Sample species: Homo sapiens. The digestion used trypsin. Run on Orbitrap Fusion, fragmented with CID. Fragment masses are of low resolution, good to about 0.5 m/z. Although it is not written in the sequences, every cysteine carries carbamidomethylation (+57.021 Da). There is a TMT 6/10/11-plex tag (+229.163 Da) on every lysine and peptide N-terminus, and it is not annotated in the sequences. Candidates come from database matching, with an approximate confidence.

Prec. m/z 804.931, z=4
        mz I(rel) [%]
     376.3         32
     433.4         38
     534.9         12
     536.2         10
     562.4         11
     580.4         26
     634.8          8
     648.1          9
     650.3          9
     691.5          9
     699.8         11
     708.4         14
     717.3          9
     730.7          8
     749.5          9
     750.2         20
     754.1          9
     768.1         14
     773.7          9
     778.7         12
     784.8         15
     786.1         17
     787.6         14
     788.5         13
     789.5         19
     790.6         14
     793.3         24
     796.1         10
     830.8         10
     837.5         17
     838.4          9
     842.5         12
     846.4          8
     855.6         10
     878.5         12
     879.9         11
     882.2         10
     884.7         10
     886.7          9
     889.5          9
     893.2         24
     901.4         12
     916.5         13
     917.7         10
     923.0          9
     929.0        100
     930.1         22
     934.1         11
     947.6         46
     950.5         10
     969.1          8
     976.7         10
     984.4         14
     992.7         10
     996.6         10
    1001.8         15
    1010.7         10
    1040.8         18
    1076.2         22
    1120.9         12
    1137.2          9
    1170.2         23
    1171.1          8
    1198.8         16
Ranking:
1. FVHLDNLPEDGLQCVLCVGLQFGK: 99%
Modifications: only the fixed ones
Molecular formula: C139[13C]8H232N34[15N]2O40S2
Calculated monoisotopic mass: 3215.6877 Da
Share of listed intensity explained: 30%
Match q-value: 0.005
From protein: Zinc finger protein 638 (ZNF638, Q14966)
Protein positions: 1010-1033
Stretches of unproven order: V2-L7, P8-E9, D10-V15
Labelled peaks: {"376.3": "y(1)", "433.4": "y(2)", "534.9": "b(7)++", "562.4": "y(3)-H2O", "580.4": "y(3)", "648.1": "b(9)++", "708.4": "y(4)", "846.4": "b(13)-NH3++", "878.5": "y(6)", "947.6": "y(23)+++", "984.4": "b(15)++", "1040.8": "b(16)++", "1120.9": "b(17)++", "1170.2": "b(18)++", "1198.8": "b(19)++"}